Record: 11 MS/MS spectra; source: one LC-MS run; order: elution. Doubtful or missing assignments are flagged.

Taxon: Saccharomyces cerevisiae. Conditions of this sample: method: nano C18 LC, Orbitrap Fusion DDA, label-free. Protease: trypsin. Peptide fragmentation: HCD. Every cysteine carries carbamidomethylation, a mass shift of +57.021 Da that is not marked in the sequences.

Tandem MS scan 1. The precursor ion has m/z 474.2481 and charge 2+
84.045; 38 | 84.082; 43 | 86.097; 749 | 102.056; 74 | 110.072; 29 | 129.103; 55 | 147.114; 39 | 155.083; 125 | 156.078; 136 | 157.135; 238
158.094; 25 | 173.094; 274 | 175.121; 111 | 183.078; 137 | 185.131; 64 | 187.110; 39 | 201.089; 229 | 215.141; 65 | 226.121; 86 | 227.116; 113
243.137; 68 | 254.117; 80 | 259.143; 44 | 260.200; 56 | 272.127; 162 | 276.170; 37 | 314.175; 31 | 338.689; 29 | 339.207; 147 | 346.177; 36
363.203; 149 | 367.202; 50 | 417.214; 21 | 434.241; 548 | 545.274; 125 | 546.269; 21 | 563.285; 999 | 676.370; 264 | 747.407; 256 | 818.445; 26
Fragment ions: none
Candidates, best first: unidentified

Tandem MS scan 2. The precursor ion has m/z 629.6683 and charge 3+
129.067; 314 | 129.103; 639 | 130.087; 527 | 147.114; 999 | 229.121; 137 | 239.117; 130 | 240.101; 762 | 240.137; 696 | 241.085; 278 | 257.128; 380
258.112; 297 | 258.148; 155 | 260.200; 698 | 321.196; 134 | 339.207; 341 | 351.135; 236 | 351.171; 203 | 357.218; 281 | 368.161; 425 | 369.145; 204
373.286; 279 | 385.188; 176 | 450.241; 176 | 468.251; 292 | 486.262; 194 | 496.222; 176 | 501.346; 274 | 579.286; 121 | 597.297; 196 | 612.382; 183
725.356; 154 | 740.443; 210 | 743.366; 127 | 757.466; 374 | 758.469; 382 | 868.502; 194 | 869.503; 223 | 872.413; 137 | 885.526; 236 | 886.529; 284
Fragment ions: none
Candidates, best first: no reliable match

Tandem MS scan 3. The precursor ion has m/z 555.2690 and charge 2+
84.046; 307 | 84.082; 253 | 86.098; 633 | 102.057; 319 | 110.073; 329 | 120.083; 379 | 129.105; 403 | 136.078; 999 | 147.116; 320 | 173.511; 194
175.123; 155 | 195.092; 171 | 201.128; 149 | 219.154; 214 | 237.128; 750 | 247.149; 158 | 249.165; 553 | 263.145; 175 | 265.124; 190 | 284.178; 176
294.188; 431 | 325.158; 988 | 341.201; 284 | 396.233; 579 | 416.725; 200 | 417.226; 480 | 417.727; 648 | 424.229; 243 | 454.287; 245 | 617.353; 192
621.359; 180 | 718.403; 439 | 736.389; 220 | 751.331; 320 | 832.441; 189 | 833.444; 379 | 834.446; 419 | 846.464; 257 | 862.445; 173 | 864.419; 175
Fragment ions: none
Candidates, best first: none found

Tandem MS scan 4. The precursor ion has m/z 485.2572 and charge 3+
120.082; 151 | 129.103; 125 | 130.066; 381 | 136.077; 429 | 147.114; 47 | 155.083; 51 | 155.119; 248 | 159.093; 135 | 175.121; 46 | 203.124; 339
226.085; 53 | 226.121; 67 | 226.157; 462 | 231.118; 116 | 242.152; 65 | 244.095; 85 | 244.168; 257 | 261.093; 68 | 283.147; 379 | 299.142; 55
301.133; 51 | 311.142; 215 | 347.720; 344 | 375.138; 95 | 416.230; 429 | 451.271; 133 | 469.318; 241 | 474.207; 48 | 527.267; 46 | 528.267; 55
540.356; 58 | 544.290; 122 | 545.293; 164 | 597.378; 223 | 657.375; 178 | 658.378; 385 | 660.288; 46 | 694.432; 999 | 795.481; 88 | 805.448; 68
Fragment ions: none
Candidates, best first: not identified

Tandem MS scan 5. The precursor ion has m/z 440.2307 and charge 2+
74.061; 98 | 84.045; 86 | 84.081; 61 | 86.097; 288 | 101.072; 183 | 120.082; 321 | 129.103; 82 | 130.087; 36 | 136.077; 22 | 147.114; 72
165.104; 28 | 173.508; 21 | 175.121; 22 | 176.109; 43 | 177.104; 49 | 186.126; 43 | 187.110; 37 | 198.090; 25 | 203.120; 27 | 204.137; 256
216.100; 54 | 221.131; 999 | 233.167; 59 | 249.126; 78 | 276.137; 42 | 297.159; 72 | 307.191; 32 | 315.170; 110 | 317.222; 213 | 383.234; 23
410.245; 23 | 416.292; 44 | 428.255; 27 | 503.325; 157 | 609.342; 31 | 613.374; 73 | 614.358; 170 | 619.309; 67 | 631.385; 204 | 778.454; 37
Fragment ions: none
Candidates, best first: no confident match

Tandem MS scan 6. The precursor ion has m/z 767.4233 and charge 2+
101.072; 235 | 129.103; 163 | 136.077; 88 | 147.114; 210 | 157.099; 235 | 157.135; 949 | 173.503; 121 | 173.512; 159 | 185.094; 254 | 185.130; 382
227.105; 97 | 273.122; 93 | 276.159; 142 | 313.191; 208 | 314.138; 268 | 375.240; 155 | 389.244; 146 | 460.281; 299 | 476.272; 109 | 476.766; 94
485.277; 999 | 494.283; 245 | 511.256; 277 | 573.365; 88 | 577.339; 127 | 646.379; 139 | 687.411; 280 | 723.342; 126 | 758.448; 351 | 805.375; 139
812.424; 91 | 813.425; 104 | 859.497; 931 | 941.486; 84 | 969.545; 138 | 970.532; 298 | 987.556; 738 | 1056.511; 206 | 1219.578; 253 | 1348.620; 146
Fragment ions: none
Candidates, best first: unidentified

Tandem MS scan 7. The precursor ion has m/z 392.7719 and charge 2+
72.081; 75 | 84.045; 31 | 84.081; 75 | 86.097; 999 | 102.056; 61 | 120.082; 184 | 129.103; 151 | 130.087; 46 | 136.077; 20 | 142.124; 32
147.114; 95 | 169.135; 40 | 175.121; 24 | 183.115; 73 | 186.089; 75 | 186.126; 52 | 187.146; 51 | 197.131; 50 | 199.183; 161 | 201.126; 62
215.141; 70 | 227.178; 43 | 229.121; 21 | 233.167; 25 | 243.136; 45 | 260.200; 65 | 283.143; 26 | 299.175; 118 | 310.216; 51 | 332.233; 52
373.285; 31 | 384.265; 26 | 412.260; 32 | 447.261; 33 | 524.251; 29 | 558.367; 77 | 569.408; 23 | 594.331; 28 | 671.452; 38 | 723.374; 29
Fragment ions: 147.114 (y1 +K); 260.200 (y2 +I); 373.285 (y3 +I); 558.367 (y5 +AN); 671.452 (y6 +I); 227.178 (b2 +II); 412.260 (b4 +AN); 129.103 (y1-H2O); 130.087 (y1-NH3); 199.183 (a2); 384.265 (a4); 186.089 (internal AN); 299.175 (internal IAN); 84.081 (K-NH3 immonium); 86.097 (L/I immonium)
Candidates, best first:
  IIANIIK [likely, 70%]

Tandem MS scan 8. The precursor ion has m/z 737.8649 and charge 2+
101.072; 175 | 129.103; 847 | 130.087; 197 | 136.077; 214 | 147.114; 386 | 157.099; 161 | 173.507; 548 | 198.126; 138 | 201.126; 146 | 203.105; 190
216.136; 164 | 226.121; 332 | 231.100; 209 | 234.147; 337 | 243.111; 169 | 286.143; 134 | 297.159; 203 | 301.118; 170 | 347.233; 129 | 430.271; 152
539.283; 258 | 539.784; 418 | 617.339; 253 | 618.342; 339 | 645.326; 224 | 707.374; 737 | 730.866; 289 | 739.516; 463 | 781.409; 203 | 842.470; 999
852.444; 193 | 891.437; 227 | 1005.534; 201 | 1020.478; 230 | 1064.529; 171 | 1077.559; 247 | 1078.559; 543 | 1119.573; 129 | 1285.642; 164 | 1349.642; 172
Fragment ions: none
Candidates, best first: unknown

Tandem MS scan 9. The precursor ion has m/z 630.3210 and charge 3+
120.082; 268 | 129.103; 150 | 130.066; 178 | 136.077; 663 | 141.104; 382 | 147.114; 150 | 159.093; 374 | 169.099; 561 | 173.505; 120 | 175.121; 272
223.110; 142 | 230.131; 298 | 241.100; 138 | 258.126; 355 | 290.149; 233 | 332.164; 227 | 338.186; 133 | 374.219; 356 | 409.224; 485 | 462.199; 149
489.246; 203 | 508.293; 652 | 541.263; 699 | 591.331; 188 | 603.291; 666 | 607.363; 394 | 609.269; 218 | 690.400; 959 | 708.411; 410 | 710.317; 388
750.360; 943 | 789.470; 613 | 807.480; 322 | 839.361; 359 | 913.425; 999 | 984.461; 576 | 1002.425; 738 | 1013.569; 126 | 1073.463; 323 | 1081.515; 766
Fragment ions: none
Candidates, best first: unknown

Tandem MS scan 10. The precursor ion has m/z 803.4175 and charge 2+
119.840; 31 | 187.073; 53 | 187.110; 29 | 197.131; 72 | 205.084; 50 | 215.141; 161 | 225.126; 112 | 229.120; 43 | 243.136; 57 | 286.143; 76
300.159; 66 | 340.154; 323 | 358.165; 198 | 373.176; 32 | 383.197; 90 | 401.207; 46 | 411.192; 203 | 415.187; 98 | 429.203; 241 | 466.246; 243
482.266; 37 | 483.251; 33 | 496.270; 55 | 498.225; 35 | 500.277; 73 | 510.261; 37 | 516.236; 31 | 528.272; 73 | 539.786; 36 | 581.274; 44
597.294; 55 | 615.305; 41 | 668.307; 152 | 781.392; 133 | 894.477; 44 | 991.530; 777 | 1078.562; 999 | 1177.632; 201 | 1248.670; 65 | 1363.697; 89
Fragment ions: none
Candidates, best first: unassigned

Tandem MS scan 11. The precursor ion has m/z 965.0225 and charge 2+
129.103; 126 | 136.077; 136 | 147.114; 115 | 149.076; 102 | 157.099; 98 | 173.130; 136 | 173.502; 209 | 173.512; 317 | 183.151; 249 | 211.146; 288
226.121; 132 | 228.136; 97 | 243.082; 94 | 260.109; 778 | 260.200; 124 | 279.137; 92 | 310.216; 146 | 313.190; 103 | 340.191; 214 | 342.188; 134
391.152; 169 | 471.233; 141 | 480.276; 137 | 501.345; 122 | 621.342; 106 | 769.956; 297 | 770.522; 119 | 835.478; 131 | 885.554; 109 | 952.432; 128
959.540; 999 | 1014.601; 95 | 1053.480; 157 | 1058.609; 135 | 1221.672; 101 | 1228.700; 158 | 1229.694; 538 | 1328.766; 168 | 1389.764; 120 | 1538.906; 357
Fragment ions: none
Candidates, best first: unknown